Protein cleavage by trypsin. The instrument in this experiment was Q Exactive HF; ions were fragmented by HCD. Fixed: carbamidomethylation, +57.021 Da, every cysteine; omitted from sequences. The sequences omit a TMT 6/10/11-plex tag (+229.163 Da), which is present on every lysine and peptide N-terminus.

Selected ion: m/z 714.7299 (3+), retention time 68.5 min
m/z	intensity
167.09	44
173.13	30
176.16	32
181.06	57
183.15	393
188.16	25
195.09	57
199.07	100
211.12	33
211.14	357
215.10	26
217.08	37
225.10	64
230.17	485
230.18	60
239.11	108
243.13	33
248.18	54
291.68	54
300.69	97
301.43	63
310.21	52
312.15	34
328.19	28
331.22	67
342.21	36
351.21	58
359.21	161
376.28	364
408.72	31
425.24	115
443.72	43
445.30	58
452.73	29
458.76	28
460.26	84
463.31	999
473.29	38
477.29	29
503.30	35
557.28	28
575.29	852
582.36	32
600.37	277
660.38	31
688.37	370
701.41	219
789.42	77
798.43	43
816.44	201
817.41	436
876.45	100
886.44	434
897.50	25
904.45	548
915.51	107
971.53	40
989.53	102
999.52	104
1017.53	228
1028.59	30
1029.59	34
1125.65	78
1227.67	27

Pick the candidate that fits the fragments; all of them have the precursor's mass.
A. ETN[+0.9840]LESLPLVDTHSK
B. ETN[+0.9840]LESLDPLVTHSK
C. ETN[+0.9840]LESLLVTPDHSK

Best fit: A
In terms of matched b and y ions, the counts are 19 for A, 14 for B and 12 for C.

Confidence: almost certain
Assigned peaks: 376.28 y1, 463.31 y2, 600.37 y3, 300.69 y3++, 701.41 y4, 351.21 y4++, 816.44 y5, 408.72 y5++, 915.51 y6, 1028.59 y7, 1125.65 y8, 359.21 b1, 460.26 b2, 575.29 b3, 688.37 b4, 817.41 b5, 904.45 b6, 1017.53 b7, 1227.67 b9, 445.30 y2-H2O, 582.36 y3-H2O, 291.68 y3-H2O++, 342.21 y4-H2O++, 798.43 y5-H2O, 897.50 y6-H2O, 557.28 b3-H2O, 886.44 b6-H2O, 999.52 b7-H2O, 331.22 a1, 660.38 a4, 789.42 a5, 876.45 a6, 989.53 a7, 183.15 int(LP-CO), 199.07 int(TN[+0.9840]-H2O), 211.12 int(TH-CO), 211.14 int(LP), 215.10 int(VD), 217.08 int(TN[+0.9840]), 225.10 int(HS), 239.11 int(TH), 243.13 int(LE), 310.21 int(PLV), 328.19 int(LVD), 425.24 int(PLVD), 230.17 cleaved tag, 1029.59 y7 isotope